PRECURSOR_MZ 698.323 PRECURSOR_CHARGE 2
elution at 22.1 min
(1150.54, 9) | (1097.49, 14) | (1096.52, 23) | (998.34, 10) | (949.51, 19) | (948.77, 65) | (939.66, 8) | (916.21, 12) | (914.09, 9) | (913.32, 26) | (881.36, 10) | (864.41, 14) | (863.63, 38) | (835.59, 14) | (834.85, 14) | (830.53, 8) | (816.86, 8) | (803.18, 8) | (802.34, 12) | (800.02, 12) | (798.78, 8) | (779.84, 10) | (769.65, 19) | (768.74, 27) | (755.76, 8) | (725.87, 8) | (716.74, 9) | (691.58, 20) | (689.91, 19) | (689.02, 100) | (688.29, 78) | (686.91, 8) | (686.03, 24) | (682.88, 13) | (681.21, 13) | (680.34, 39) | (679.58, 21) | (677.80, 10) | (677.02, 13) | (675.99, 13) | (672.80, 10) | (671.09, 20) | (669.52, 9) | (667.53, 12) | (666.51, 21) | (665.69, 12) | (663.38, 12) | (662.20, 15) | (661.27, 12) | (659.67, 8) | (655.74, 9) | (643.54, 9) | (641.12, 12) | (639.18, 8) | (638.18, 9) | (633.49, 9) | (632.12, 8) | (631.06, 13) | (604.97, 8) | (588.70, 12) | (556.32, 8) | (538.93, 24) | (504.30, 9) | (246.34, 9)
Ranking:
- LWDEM(ox)M(ox)QAIAR	fairly confident
Elemental formula: C59H94N16O19S2
Calculated monoisotopic mass: 1394.6323 Da
Explained intensity: 22%
Backbone bonds with an ion: 2 of 10
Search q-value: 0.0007
Neutral mass: 1394.631 Da
Fragment ions: y(2) at 246.34, y(9) at 1096.52, b(9) at 1150.54, y(6)-NH3 at 688.29, precursor-H2O^2 at 689.02, y(9)+i at 1097.49

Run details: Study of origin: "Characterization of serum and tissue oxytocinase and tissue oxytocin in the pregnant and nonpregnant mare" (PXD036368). The specimen is from Equus caballus. Digestion: trypsin. Instrument used: Orbitrap Fusion. Expect fragment mass errors of up to 0.5 m/z.